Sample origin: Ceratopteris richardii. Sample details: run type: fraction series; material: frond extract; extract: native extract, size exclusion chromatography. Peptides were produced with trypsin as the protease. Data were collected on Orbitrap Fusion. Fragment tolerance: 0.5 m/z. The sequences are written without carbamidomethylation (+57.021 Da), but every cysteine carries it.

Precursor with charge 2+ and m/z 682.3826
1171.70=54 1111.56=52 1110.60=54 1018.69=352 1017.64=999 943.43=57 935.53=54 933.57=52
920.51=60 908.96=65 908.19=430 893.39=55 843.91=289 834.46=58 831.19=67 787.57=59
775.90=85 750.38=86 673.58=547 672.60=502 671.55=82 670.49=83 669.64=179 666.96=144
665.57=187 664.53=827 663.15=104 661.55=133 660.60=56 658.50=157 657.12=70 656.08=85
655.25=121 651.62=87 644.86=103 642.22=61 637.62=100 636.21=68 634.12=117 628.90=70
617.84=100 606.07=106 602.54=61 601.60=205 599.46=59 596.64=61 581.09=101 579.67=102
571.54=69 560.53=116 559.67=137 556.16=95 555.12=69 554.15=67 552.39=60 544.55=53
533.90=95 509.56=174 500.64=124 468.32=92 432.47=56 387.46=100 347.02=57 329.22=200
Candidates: {"GSTTPTFATIVLR": "secure, 99%"}
Chemical formula: C61H102N16O19 | Matched intensity: 36% | Bond coverage: 5 of 12 | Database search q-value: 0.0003 | Protein match: Glucose-6-phosphate 1-dehydrogenase (KP509_22G049900, A0A8T2S4Z9) | Residues the ladder does not order: G1-T4, P5-F7, V11-R13
Peak annotations:
ion	m/z
y9	1017.64
parent-18^2	673.58
y6	672.60
y9 iso1	1018.69
y5	601.60
b4-18	329.22
y9^2	509.56
y4	500.64
y3	387.46
y5 iso1	602.54
b12-18	1171.70